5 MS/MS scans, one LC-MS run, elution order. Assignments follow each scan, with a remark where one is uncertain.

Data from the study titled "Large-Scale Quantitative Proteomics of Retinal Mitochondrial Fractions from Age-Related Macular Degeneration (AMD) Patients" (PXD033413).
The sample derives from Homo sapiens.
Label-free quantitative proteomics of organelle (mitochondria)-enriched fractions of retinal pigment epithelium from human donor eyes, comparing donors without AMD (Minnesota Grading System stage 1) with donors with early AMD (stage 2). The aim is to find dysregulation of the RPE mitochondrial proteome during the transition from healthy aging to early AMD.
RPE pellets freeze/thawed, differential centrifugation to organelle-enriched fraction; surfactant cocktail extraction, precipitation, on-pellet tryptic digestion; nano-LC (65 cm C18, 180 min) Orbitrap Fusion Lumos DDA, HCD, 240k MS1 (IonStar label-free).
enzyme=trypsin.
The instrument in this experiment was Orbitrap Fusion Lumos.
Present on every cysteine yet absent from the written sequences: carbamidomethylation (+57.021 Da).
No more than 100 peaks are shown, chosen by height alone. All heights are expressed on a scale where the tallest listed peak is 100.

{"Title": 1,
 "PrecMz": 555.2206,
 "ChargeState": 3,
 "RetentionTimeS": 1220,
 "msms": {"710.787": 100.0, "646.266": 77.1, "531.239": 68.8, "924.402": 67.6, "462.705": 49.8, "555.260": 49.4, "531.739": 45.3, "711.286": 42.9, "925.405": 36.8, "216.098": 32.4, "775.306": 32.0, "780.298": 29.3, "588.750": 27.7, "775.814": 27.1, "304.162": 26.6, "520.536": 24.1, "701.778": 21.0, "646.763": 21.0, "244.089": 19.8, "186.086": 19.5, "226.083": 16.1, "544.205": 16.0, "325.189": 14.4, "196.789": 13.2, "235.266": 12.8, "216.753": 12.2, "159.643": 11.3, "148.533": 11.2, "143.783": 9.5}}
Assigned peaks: no assignments
Peptide: no reliable match

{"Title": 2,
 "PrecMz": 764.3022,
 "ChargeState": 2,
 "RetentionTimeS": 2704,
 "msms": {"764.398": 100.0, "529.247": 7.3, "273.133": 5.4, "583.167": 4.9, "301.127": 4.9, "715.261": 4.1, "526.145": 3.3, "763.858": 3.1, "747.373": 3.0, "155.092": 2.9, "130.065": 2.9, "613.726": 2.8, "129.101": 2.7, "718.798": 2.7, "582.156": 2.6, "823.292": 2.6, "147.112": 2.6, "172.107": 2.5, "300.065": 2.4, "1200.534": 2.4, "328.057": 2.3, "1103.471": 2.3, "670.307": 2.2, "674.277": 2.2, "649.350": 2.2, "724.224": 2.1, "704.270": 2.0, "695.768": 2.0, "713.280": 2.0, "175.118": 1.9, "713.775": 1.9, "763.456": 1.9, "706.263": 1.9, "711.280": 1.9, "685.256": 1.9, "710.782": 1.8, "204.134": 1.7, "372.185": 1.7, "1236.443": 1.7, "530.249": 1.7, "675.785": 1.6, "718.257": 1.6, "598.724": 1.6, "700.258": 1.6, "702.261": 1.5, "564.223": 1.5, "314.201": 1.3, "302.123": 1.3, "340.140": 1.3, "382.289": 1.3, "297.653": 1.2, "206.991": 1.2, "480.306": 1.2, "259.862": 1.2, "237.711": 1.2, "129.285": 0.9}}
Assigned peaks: no assignments
Peptide: not identified

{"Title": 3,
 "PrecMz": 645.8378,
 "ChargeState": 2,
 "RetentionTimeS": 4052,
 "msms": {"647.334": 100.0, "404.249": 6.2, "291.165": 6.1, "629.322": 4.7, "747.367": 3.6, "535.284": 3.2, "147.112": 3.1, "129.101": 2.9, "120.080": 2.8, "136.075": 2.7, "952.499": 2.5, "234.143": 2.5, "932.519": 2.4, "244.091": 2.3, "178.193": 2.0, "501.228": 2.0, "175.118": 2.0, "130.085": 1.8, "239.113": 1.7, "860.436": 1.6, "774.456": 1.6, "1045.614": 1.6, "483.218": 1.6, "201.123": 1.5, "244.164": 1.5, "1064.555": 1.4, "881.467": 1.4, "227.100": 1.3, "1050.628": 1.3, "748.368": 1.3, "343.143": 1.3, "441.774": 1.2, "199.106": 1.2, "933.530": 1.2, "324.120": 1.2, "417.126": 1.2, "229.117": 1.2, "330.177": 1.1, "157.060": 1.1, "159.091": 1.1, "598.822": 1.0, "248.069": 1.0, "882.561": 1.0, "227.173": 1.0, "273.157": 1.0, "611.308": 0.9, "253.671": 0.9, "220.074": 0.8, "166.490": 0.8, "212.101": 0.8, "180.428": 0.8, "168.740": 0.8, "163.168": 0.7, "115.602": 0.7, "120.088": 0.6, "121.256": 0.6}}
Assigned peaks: no assignments
Peptide: no peptide assigned

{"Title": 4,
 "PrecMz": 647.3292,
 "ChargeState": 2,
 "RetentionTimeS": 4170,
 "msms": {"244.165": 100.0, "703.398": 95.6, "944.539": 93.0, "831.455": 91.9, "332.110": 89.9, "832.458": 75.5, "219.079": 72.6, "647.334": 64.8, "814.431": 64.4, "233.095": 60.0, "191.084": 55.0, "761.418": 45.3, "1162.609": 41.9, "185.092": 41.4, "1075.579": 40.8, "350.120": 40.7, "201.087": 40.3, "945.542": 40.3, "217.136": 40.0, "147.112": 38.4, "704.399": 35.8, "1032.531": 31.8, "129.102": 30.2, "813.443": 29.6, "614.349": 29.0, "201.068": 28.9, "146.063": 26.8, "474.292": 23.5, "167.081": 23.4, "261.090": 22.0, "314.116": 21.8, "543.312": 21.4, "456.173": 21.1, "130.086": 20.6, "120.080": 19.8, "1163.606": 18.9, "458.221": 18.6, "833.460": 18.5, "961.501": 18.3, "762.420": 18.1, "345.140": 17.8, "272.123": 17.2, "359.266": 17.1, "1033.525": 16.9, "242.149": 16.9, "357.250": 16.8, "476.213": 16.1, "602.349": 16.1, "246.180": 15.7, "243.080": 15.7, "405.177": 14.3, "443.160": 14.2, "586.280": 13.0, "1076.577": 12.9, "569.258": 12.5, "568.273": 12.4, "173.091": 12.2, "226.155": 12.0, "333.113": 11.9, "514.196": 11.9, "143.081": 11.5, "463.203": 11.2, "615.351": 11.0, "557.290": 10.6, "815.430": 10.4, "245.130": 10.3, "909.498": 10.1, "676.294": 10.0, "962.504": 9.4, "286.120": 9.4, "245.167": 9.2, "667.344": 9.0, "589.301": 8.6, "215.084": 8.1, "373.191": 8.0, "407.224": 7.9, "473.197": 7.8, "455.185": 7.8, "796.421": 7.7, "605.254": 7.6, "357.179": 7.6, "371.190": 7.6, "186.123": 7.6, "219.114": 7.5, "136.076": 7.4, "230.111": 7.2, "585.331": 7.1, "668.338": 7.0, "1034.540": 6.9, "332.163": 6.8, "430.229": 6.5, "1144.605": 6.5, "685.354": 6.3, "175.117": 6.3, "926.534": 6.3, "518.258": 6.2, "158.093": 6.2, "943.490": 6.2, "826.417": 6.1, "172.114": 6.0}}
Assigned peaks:
y1 +K	147.112
y4 +VLD	474.292
y5 +Q	602.349
b2 +TQ	230.111
b4 +SI	430.229
b9	1032.531
y1-H2O	129.102
y1-NH3	130.086
b9 iso1	1033.525
Peptide: TQSIMMQVLDK
Conf.: 0.60
Alternatives: something else (0.40)

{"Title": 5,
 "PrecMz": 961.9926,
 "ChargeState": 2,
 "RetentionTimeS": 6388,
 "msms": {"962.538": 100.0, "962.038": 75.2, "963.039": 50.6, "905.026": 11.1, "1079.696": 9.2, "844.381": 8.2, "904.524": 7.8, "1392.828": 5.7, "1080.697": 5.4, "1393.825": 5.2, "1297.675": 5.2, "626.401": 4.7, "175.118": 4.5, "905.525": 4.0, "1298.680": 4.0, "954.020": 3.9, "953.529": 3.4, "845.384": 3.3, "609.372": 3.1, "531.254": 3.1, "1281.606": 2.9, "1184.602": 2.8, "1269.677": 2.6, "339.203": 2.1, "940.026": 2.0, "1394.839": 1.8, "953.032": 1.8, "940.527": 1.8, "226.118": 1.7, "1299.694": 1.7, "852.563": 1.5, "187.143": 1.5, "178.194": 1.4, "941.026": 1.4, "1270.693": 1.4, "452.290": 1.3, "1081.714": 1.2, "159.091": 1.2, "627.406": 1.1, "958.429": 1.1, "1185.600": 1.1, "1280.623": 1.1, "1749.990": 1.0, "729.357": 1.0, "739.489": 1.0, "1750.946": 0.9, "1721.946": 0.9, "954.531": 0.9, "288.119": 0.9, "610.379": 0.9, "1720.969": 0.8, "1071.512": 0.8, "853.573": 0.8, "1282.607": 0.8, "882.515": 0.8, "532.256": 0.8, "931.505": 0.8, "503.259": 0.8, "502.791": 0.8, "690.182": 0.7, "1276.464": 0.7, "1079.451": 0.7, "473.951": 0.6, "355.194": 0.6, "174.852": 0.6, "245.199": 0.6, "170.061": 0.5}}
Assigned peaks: no assignments
Peptide: no reliable match
Several fragments fit a peptide of similar m/z: DATSRPTDNILIPQLIR/2 at m/z 962.03, with y1 175.118, b3 288.119, b5 531.254, y5 626.401, b7 729.357, b8 844.381, y7 852.563, b10 1071.512, y9 1079.696, b12 1297.675, y12 1392.828